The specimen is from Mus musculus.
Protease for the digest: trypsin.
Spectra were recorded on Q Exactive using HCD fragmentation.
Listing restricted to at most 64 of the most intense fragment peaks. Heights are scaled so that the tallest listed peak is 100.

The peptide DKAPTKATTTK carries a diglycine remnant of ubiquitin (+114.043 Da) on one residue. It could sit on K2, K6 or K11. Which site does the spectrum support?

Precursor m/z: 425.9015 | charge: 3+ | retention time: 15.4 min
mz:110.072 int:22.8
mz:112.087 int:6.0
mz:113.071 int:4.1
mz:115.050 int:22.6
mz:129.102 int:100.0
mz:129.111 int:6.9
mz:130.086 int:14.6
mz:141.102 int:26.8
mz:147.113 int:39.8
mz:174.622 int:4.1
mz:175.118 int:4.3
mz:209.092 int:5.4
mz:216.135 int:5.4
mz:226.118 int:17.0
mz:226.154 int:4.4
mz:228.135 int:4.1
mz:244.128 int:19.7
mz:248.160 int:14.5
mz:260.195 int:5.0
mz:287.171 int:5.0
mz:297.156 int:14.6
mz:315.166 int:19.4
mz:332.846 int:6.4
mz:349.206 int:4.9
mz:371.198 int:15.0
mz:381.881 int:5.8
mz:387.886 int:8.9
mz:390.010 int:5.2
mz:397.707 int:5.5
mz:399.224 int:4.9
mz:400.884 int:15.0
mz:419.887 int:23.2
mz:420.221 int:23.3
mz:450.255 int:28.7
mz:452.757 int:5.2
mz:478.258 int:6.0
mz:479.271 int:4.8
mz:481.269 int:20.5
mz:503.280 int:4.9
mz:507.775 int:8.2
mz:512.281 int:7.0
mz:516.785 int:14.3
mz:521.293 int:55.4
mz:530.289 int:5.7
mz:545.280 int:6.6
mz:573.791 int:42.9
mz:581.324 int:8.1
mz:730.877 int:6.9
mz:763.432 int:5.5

The modification is on K6: DKAPTK[GG]ATTTK. For b2 at 244.128, b3 at 315.166 and y8^2 at 481.269, K6 gives a match and placement on K2 gives none. Agreement with y1 at 147.113, y4 at 450.255 and y5 at 521.293 is found for K6 but not for K11.

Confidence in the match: 99%
Explained peaks:
129.10	y1-H2O
130.09	y1-NH3
147.11	y1
216.14	a2
226.12	b2-H2O
244.13	b2
248.16	y2
287.17	a3
297.16	b3-H2O
315.17	b3
349.21	y3
420.22	prec-NH3^3
450.26	y4
481.27	y8^2
503.28	y5-H2O
512.28	internal-APTK[GG]
516.79	y9^2
521.29	y5
763.43	y6